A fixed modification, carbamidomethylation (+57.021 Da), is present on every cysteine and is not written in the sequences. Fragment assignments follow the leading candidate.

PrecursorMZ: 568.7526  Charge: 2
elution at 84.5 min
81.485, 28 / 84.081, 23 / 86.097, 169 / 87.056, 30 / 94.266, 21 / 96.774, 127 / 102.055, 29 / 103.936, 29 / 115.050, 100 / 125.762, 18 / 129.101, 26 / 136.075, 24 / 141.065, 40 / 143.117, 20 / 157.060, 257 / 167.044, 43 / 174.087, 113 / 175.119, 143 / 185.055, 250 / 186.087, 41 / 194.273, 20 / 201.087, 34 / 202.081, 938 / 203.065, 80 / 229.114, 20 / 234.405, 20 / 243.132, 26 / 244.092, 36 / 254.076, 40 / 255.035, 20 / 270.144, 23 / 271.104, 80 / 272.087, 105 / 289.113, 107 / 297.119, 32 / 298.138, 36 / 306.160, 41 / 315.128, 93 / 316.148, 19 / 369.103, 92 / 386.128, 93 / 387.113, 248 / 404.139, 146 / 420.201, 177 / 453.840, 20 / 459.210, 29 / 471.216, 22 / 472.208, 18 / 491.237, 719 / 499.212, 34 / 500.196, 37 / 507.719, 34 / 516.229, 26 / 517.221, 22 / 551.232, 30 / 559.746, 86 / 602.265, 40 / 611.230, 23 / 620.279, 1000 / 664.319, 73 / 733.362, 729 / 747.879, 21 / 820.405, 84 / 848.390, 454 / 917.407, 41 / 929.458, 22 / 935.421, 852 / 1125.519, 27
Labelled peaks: y1 = 175.119 | y2 = 306.160 | y3 = 420.201 | y4 = 491.237 | y5 = 620.279 | y6 = 733.362 | y7 = 848.390 | y8 = 935.421 | b2 = 202.081 | b3 = 289.113 | b4 = 404.139 | b5 = 517.221 | y5-H2O = 602.265 | y8-H2O = 917.407 | y8-H2O++ = 459.210 | y9-H2O++ = 516.229 | b2-NH3 = 185.055 | b3-H2O = 271.104 | b3-NH3 = 272.087 | b4-H2O = 386.128 | b4-NH3 = 387.113 | b5-H2O = 499.212 | b5-NH3 = 500.196 | a2 = 174.087 | precursor-H2O++ = 559.746 | int. AN = 186.087 | int. EA = 201.087 | int. SD = 203.065 | int. LE = 243.132 | int. EAN-H2O = 297.119 | int. SDL-H2O = 298.138 | int. EAN = 315.128 | int. SDL = 316.148 | L/I immonium = 86.097 | N immonium = 87.056 | E immonium = 102.055
Top candidate: SNSDLEANMR, probability 99%
Formula: C43H73N15O19S | Calculated mass: 1135.4928 Da | Precursor error: -1.9 ppm | Share of listed intensity explained: 84% | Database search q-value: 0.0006 | Observed mass: 1135.491 Da

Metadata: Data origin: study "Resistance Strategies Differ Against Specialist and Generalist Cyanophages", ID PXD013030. Sample conditions: organism: Synechococcus; treatment: cyanophage infection. Peptides were produced with trypsin as the protease. Precursors were fragmented using HCD; instrument: Q Exactive.